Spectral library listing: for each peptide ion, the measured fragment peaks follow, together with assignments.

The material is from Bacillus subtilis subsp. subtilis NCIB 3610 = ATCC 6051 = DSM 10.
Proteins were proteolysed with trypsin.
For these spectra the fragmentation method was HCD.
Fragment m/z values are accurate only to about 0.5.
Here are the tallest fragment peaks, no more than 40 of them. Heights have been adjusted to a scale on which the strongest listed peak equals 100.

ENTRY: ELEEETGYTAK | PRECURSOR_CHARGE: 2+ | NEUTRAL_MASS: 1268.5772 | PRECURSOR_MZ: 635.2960
     peak  m/z (Th) INTENSITY assignment
---------------------------------------
        1     213.1      11.0
        2     215.2     100.0        a2
        3     216.2      10.7
        4     218.2      29.9        y2
        5     225.1      31.7    b2-H2O
        6     231.1      12.0
        7     241.1      28.0
        8     243.2      26.0        b2
        9     244.1       7.8
       10     259.1      32.6
       11     319.2      40.9        y3
       12     322.2       8.1
       13     326.1       8.1
       14     342.2       7.5
       15     354.1      21.3    b3-H2O
       16     370.1       9.7
       17     371.2      12.6
       18     372.2      26.9        b3
       19     373.2      17.3
       20     482.2      15.9        y4
       21     483.1      11.8
       22     496.5       7.6
       23     539.2      41.9        y5
       24     540.1       9.7    y5 13C
       25     571.2       8.0    y10 2+
       26     617.2      14.5
       27     640.2      58.2        y6
       28     641.2      22.2    y6 13C
       29     679.5       8.4
       30     751.5      20.1
       31     769.2      39.3        y7
       32     770.2      15.3
       33     880.2      14.4
       34     898.4      39.0        y8
       35     899.4      10.7    y8 13C
       36     991.2       8.0
       37    1009.3      13.9
       38    1010.4       7.7
       39    1027.4      43.6        y9
       40    1028.5      16.1    y9 13C
ID confidence: 99%